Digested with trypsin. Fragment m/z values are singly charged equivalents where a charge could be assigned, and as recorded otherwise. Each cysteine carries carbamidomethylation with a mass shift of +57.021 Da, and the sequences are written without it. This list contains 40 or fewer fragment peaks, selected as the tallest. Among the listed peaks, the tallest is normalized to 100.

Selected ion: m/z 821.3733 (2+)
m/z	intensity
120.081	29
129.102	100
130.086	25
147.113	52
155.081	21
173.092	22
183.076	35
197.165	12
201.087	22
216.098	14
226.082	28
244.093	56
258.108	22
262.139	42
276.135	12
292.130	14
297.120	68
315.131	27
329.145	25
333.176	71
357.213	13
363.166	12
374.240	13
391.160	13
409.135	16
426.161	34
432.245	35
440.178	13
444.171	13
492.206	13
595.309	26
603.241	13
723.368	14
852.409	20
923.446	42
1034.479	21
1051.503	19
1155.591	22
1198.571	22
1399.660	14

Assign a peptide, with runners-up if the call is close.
{"EANEFQAEQYVADK": "99%"}

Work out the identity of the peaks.
y1-H2O = 129.10 | y3 = 333.18 | b3-H2O = 297.12 | int(NE) = 244.09 | y1 = 147.11 | y8 = 923.45 | y2 = 262.14 | b2-H2O = 183.08 | y4 = 432.25 | b4-H2O = 426.16 | immonium F = 120.08 | int(NE-H2O) = 226.08 | b3 = 315.13 | y5 = 595.31 | int(QAE) = 329.15 | y1-NH3 = 130.09 | a2 = 173.09 | y10 = 1198.57 | int(EQ) = 258.11 | b2 = 201.09 | y9-NH3 = 1034.48 | y7 = 852.41 | y9 = 1051.50 | int(NE-CO) = 216.10 | y6 = 723.37 | int(QY) = 292.13 | b4 = 444.17 | int(AEQY) = 492.21 | int(NEF) = 391.16 | int(FQ) = 276.14

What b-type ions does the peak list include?
b2, b3 and b4.

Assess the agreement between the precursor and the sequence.
Compared with the calculated m/z (821.3732), the error amounts to +0.1 ppm.